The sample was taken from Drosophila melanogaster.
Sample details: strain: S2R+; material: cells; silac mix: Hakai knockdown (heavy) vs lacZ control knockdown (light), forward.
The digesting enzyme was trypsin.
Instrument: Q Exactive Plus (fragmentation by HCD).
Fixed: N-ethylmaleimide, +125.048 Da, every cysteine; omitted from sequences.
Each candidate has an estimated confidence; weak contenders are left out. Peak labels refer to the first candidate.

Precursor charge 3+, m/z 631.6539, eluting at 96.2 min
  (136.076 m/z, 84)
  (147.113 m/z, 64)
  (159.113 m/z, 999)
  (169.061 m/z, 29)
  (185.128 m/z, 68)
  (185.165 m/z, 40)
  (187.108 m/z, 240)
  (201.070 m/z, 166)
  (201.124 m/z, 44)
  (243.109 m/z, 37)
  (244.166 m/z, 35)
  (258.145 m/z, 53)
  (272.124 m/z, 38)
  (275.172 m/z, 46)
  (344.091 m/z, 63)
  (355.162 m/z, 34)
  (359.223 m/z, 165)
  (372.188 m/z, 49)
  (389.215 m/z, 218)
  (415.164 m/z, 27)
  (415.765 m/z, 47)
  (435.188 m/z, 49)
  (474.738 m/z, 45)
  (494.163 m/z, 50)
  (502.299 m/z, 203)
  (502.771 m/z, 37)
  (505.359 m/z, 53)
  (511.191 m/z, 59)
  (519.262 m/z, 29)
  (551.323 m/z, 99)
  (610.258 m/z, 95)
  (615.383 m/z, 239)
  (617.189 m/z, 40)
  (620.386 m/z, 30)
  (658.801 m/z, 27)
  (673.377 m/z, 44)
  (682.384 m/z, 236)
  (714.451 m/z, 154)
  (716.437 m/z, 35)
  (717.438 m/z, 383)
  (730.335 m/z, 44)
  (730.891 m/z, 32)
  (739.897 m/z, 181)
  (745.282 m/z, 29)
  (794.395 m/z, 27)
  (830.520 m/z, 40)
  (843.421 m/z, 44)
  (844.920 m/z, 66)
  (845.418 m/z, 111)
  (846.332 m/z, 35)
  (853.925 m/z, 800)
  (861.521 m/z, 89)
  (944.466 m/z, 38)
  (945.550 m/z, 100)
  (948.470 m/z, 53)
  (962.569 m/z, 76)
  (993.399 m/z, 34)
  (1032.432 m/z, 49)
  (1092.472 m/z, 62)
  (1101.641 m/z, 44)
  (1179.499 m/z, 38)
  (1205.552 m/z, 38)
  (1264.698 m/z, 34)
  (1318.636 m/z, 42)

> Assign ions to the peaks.
y1 +K = 147.113, y2 +Q = 275.172, y3 +N = 389.215, y4 +I = 502.299, y5 +L = 615.383, y6 +V = 714.451, y7 +F = 861.521, y8 +T = 962.569, y12++ = 682.384, y13++ +D = 739.897, y14++ +C = 853.925, b2 +SV = 187.108, b3 +C = 415.164, b9 = 1032.432, b10 +F = 1179.499, y2-NH3 = 258.145, y3-NH3 = 372.188, y8-NH3 = 945.550, y12-H2O++ = 673.377, y13-H2O++ = 730.891, y14-H2O++ = 844.920, y14-NH3++ = 845.418, a2 = 159.113, int. NQ = 243.109, int. CD = 344.091

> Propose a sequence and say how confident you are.
SVCDGTDKTFVLINQK, 0.99

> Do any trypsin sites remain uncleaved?
The sequence shows 1: after K8.

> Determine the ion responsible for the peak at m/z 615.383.
m/z: 615.383 | Ion: y5 | Description: the last 5 residues (LINQK), charge 1+